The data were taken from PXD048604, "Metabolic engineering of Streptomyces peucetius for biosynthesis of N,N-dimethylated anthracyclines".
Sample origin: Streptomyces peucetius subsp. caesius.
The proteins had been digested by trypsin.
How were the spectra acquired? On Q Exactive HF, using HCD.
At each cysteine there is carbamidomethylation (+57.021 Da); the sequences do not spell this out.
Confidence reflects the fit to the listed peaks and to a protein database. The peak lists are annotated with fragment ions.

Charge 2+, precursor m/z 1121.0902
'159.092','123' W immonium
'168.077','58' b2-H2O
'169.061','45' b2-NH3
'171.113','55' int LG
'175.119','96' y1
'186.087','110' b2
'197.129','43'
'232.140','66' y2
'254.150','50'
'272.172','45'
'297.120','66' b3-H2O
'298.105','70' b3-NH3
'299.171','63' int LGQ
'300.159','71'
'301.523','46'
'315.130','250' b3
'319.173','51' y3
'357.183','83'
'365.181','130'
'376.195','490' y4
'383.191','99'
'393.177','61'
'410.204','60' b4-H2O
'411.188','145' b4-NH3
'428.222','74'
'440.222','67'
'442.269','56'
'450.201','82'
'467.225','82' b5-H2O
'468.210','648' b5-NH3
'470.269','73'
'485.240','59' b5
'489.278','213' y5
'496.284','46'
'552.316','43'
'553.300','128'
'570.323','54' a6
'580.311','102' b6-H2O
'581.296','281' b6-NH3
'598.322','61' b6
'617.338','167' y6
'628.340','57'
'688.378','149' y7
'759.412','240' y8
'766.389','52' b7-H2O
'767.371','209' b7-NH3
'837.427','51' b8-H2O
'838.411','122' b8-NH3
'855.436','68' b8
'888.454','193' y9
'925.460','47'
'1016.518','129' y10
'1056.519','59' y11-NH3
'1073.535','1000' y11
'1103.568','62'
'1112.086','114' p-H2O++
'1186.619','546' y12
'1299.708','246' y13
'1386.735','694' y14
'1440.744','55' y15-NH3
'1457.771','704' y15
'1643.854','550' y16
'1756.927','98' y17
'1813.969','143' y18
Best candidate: QGELGLWASLLGQEAAQIGSGR
Confidence: high, 99%
Chemical formula: C97H157N29O32; Calculated mass: 2240.1549 Da; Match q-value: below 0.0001; Organism: Streptomyces peucetius; Residues the ladder does not order: Q1-G2